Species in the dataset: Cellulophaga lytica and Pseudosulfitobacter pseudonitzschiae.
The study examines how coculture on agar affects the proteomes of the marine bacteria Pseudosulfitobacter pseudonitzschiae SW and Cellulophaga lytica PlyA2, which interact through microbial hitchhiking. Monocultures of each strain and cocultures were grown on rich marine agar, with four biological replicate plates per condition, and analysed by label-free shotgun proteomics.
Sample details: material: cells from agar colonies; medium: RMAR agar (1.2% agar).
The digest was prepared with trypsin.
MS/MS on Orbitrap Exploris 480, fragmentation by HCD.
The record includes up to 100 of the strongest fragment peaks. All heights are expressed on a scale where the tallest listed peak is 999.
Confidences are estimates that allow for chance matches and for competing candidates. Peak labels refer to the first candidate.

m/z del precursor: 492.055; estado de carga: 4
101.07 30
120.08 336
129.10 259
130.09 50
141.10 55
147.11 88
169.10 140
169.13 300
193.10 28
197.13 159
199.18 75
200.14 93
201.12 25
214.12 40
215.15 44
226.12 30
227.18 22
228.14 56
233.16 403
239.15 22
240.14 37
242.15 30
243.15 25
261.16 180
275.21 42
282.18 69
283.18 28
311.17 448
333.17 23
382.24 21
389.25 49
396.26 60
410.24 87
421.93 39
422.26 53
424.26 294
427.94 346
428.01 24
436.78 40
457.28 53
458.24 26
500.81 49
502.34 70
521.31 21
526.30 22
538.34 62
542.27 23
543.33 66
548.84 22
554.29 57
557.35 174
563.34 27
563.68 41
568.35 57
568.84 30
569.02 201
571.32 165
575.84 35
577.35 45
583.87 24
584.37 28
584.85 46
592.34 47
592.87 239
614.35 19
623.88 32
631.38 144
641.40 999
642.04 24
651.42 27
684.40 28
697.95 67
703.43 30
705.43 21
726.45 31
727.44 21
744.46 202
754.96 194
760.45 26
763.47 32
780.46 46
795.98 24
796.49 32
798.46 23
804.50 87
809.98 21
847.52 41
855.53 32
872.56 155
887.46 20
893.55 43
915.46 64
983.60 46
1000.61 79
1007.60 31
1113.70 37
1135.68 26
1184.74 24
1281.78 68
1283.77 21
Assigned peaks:
147.11  y1 +K
275.21  y2 +K
389.25  y3 +N
502.34  y4 +I
631.38  y5 +E
744.46  y6 +I
872.56  y7 +K
436.78  y7^2
1000.61  y8 +Q
500.81  y8^2
1113.70  y9 +L
557.35  y9^2
1184.74  y10 +A
592.87  y10^2
1281.78  y11 +P
641.40  y11^2
427.94  y11^3
697.95  y12^2 +L
754.96  y13^2 +N
804.50  y14^2 +V
569.02  y15^3 +P
261.16  b2 +IF
457.28  b4 +PV
571.32  b5 +N
129.10  y1-H2O
130.09  y1-NH3
614.35  y5-NH3
726.45  y6-H2O
727.44  y6-NH3
855.53  y7-NH3
983.60  y8-NH3
548.84  y9-NH3^2
583.87  y10-H2O^2
584.37  y10-NH3^2
795.98  y14-NH3^2
243.15  b2-H2O
780.46  b14-NH3^2
233.16  a2
543.33  a5
141.10  internal-PA-CO
169.10  internal-PA
169.13  internal-PV-CO
197.13  internal-PV
200.14  internal-NL-CO
214.12  internal-VN
228.14  internal-NL
242.15  internal-LQ
282.18  internal-LPA
311.17  internal-PVN
410.24  internal-PALQ
424.26  internal-PVNL
521.31  internal-PVNLP
538.34  internal-PALQK
592.34  internal-PVNLPA
651.42  internal-PALQKI
101.07  Imm-Q
120.08  Imm-F
796.49  y14-NH3^2 isotope
Assignment: IFPVNLPALQKIEINKK (confidence 0.99)
Elemental formula: C93H157N23O23; Calculated mass: 1964.1823 Da; Intensity explained: 83%; Backbone bonds with an ion: 15 of 16; Protein match: Large ribosomal subunit protein bL19 (rplS, F0RFA7); Residues: 74-90; Species: Cellulophaga lytica; Measured neutral mass: 1964.191 Da